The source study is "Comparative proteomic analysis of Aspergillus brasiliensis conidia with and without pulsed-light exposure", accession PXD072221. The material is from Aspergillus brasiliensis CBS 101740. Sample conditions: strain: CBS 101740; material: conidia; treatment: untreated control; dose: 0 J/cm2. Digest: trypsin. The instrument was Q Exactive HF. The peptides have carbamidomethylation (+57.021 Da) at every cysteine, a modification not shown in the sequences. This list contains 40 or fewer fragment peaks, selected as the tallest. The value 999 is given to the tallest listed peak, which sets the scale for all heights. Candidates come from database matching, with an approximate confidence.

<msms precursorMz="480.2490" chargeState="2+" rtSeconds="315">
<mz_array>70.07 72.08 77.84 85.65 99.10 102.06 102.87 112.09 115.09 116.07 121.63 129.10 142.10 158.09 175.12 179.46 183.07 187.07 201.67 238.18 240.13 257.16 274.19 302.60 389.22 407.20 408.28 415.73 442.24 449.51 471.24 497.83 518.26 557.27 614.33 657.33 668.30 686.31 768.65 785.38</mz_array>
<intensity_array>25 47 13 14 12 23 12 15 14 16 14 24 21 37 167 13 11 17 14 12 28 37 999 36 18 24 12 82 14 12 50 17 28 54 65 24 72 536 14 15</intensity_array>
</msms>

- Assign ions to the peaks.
  175.12 is y1, 274.19 is y2, 389.22 is y3, 518.26 is y4, 415.73 is y7(2+), 187.07 is b2, 442.24 is b4, 686.31 is b6, 785.38 is b7, 158.09 is y1-NH3, 257.16 is y2-NH3, 657.33 is y5-NH3, 668.30 is b6-H2O, 102.06 is a1, 471.24 is p-H2O(2+), 72.08 is immonium V, 112.09 is immonium R-NH3

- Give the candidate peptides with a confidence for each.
  EGVREDVR (confidence 99%)

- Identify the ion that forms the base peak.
  The identity of the m/z 274.19 peak is y2: the last 2 residues (VR), charge 1+.

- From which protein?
  Translation initiation factor 5A-like N-terminal domain-containing protein (ASPBRDRAFT_29489, A0A1L9ULJ6), residues 371 to 378.

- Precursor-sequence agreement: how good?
  The mass error is +0.2 ppm, as the calculated m/z is 480.2489.